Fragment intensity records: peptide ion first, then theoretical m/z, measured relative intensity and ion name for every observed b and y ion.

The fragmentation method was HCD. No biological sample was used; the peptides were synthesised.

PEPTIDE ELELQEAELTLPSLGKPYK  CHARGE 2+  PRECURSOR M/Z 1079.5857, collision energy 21
m_z 147.113, h 3, assignment y1
m_z 243.134, h 3, assignment b2
m_z 372.177, h 11, assignment b3
m_z 407.229, h 41, assignment y3
m_z 485.261, h 7, assignment b4
m_z 535.324, h 5, assignment y4
m_z 592.345, h 13, assignment y5
m_z 613.319, h 10, assignment b5
m_z 705.429, h 3, assignment y6
m_z 742.362, h 16, assignment b6
m_z 792.461, h 3, assignment y7
m_z 813.399, h 16, assignment b7
m_z 837.459, h 10, assignment y15²⁺
m_z 889.514, h 100, assignment y8
m_z 894.001, h 17, assignment y16²⁺
m_z 942.441, h 17, assignment b8
m_z 958.522, h 14, assignment y17²⁺
m_z 1002.598, h 29, assignment y9
m_z 1015.064, h 3, assignment y18²⁺
m_z 1055.526, h 27, assignment b9
m_z 1103.646, h 43, assignment y10
m_z 1156.573, h 19, assignment b10
m_z 1216.730, h 24, assignment y11
m_z 1269.657, h 12, assignment b11
m_z 1345.773, h 16, assignment y12
m_z 1416.810, h 16, assignment y13
m_z 1545.852, h 17, assignment y14
m_z 1673.911, h 8, assignment y15
m_z 1751.943, h 5, assignment b16

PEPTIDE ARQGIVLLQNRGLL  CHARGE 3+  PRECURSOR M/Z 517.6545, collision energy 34
m_z 132.102, h 17, assignment y1
m_z 228.146, h 3, assignment b2
m_z 245.186, h 2, assignment y2
m_z 263.658, h 3, assignment b5²⁺
m_z 313.193, h 5, assignment b6²⁺
m_z 369.735, h 4, assignment b7²⁺
m_z 407.251, h 3, assignment y7²⁺
m_z 413.226, h 9, assignment b4
m_z 458.309, h 4, assignment y4
m_z 526.310, h 49, assignment b5
m_z 572.352, h 36, assignment y5
m_z 598.380, h 6, assignment y11²⁺
m_z 625.378, h 100, assignment b6
m_z 653.889, h 24, assignment b12²⁺
m_z 700.410, h 81, assignment y6
m_z 738.462, h 56, assignment b7
m_z 740.460, h 2, assignment y13²⁺
m_z 813.494, h 50, assignment y7
m_z 851.546, h 6, assignment b8
m_z 926.578, h 18, assignment y8
m_z 1025.647, h 2, assignment y9

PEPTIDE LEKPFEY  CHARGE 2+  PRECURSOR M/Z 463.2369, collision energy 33
m_z 182.081, h 100, assignment y1
m_z 243.134, h 24, assignment b2
m_z 311.124, h 9, assignment y2
m_z 342.174, h 2, assignment y5²⁺
m_z 371.229, h 3, assignment b3
m_z 372.700, h 2, assignment b6²⁺
m_z 458.192, h 7, assignment y3
m_z 468.282, h 2, assignment b4
m_z 555.245, h 83, assignment y4
m_z 615.350, h 7, assignment b5
m_z 683.340, h 59, assignment y5
m_z 744.393, h 14, assignment b6
m_z 812.383, h 24, assignment y6

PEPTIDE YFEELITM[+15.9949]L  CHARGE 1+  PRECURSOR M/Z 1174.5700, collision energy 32
m_z 279.137, h 34, assignment y2
m_z 311.139, h 47, assignment b2
m_z 380.185, h 46, assignment y3
m_z 440.182, h 57, assignment b3
m_z 493.269, h 6, assignment y4
m_z 569.224, h 100, assignment b4
m_z 682.308, h 58, assignment b5
m_z 795.392, h 6, assignment b6
m_z 896.440, h 10, assignment b7

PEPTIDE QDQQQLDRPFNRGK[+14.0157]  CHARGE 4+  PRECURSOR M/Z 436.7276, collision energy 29
m_z 244.093, h 12, assignment b2
m_z 296.844, h 7, assignment y7³⁺
m_z 335.186, h 9, assignment y8³⁺
m_z 366.711, h 6, assignment y6²⁺
m_z 372.151, h 8, assignment b3
m_z 372.881, h 13, assignment y9³⁺
m_z 415.567, h 2, assignment y10³⁺
m_z 444.762, h 33, assignment y7²⁺
m_z 458.253, h 1, assignment y11³⁺
m_z 488.294, h 1, assignment y4
m_z 500.210, h 5, assignment b4
m_z 502.275, h 91, assignment y8²⁺
m_z 558.817, h 100, assignment y9²⁺
m_z 622.847, h 39, assignment y10²⁺
m_z 635.362, h 2, assignment y5
m_z 686.876, h 12, assignment y11²⁺
m_z 732.415, h 6, assignment y6

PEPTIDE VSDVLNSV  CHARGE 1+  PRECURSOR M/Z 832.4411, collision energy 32
m_z 187.108, h 19, assignment b2
m_z 205.118, h 6, assignment y2
m_z 302.135, h 100, assignment b3
m_z 319.161, h 6, assignment y3
m_z 401.203, h 31, assignment b4
m_z 432.245, h 4, assignment y4
m_z 514.287, h 14, assignment b5
m_z 628.330, h 5, assignment b6
m_z 715.362, h 3, assignment b7

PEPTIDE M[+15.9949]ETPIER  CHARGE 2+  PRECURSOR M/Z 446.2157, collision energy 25
m_z 175.119, h 9, assignment y1
m_z 257.653, h 14, assignment y4²⁺
m_z 277.085, h 50, assignment b2
m_z 304.162, h 14, assignment y2
m_z 308.177, h 5, assignment y5²⁺
m_z 378.133, h 24, assignment b3
m_z 417.246, h 5, assignment y3
m_z 514.298, h 100, assignment y4
m_z 615.346, h 59, assignment y5
m_z 744.389, h 14, assignment y6

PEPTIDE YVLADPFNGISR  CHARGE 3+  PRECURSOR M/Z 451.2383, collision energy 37
m_z 175.119, h 18, assignment y1
m_z 262.151, h 18, assignment y2
m_z 263.139, h 65, assignment b2
m_z 375.235, h 19, assignment y3
m_z 376.223, h 19, assignment b3
m_z 395.714, h 6, assignment y7²⁺
m_z 432.257, h 70, assignment y4
m_z 447.260, h 7, assignment b4
m_z 546.299, h 100, assignment y5
m_z 562.287, h 10, assignment b5
m_z 693.368, h 13, assignment y6
m_z 790.421, h 22, assignment y7